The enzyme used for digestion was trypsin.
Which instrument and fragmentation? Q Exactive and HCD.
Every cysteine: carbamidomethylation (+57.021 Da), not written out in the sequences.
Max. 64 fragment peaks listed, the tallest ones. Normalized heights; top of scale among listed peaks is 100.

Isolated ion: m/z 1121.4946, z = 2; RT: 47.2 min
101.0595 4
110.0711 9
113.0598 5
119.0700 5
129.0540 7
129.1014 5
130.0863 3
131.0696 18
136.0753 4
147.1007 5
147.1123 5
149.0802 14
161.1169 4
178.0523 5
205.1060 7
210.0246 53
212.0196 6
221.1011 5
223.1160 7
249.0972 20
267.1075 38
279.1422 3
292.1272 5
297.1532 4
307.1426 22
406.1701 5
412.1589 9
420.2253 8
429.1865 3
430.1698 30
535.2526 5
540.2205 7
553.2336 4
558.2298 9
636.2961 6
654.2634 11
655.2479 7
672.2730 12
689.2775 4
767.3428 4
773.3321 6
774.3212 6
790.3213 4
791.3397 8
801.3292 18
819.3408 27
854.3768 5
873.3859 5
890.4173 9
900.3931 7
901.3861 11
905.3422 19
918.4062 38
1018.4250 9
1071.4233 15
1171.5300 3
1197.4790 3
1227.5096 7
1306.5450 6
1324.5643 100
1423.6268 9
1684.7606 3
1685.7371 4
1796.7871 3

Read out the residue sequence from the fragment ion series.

The precursor ion (m/z 1121.4946, charge 2+) has a neutral mass of 2240.975 Da.

y ions: C-terminus first, starting mass water plus a proton (19.018):
y1 147.1123: +128.0945 = K
y2 307.1426: +160.0303 = C(+57.02)
y3 420.2253: +113.0827 = L/I
y4 535.2526: +115.0273 = D
y5 636.2961: +101.0435 = T
y6 767.3428: +131.0467 = M
y7 854.3768: +87.0340 = S
y9 1071.4233: +217.0465 = possibly C(+57.02) + G
y? 1227.5096: +156.0863 = possibly R, or G + V
y? 1324.5643: +97.0547 = P
y? 1423.6268: +99.0625 = V
Difference between MH+ and the last y ion: 818.36 = an unresolved gap

b ladder, starting at 1.007 for a proton, read from the N-terminus:
b2 267.1075: +266.1002 = possibly E + H
b3 430.1698: +163.0623 = Y
b4 558.2298: +128.0600 = Q
b5 672.2730: +114.0432 = N
b6 819.3408: +147.0678 = F
b7 918.4062: +99.0654 = V

Putting the steps together: {266.1002}YQNFVP{156.0863}{217.0465}SMTDLCK. This is not a full sequence. L stands for leucine or isoleucine, which have the same mass.

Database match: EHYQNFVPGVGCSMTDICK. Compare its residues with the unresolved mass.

266.1002 = EH (calculated 266.102)
156.0863 = GV (calculated 156.090)
217.0465 = GC[+57.0215] (calculated 217.052)
Peptide mass: 2240.965 Da (calculated).

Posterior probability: 0.99
Matched peaks: 147.1123 is y1 +K, 307.1426 is y2 +C, 420.2253 is y3 +I, 535.2526 is y4 +D, 636.2961 is y5 +T, 767.3428 is y6 +M, 854.3768 is y7 +S, 1071.4233 is y9 +GC, 1227.5096 is y11 +GV, 1324.5643 is y12 +P, 1423.6268 is y13 +V, 1684.7606 is y15 +NF, 267.1075 is b2 +EH, 430.1698 is b3 +Y, 558.2298 is b4 +Q, 672.2730 is b5 +N, 819.3408 is b6 +F, 918.4062 is b7 +V, 129.1014 is y1-H2O, 130.0863 is y1-NH3, 1306.5450 is y12-H2O, 249.0972 is b2-H2O, 412.1589 is b3-H2O, 540.2205 is b4-H2O, 654.2634 is b5-H2O, 655.2479 is b5-NH3, 801.3292 is b6-H2O, 900.3931 is b7-H2O, 901.3861 is b7-NH3, 791.3397 is a6, 890.4173 is a7, 292.1272 is YQ internal, 406.1701 is YQN internal, 429.1865 is HYQ internal, 110.0711 is Imm-H, 136.0753 is Imm-Y